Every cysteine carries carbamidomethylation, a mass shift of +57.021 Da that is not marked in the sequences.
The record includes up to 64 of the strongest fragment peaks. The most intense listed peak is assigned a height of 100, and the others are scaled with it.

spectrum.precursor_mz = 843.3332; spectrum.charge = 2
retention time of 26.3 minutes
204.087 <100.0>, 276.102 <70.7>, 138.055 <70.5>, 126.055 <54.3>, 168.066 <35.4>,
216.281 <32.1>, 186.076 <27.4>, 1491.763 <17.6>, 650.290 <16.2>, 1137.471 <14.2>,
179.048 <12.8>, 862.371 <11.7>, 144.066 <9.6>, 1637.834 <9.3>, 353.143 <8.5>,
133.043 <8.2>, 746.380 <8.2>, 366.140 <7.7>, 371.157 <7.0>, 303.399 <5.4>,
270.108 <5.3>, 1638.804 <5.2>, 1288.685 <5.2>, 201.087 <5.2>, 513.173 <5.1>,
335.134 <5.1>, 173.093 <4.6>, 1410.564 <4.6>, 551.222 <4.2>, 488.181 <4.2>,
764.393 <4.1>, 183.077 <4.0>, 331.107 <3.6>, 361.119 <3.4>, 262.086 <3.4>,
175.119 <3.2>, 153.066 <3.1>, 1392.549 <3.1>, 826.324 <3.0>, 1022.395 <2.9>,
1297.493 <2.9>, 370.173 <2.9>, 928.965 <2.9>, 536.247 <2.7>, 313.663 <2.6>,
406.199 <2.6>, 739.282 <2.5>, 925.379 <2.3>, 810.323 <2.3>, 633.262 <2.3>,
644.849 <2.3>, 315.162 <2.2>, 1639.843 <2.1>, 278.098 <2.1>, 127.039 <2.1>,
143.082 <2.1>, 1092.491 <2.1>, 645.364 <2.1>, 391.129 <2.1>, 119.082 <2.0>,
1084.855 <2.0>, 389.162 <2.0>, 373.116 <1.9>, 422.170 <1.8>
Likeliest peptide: EASTCPDVSHNPDPC - high, 99%
Elemental formula: C66H100N20O28S2; Monoisotopic mass: 1684.6457 Da; Precursor mass error: +3.6 ppm; Source protein: Mucin-2 (Muc2, Q80Z19); Species: Mus musculus; Neutral mass: 1684.652 Da; Residues whose order the peaks leave open: E1-A2, S3-T4, P6-D7, V8-S9, H10-N11
Annotated peaks: 276.102 y2 | 650.290 internal PDVSHN | 1137.471 y10 | 179.048 y1 | 133.043 immonium C(cam) | 371.157 b4-H2O | 270.108 b3-H2O | 201.087 b2 | 173.093 a2 | 1410.564 b13 | 488.181 y4 | 183.077 b2-H2O | 1392.549 b13-H2O | 1022.395 y9-H2O | 1297.493 y11 | 536.247 internal PDVSH | 739.282 y6 | 925.379 y8 | 391.129 y3 | 389.162 b4 | 373.116 y3-H2O

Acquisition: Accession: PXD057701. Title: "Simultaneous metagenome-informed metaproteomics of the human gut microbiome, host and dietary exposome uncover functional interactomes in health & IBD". The study's record names Homo sapiens and Mus musculus. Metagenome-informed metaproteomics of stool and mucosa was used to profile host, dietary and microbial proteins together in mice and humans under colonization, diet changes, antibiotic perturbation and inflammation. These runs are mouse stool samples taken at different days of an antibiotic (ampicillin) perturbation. Protease for the digest: trypsin. Precursor fragmentation: HCD.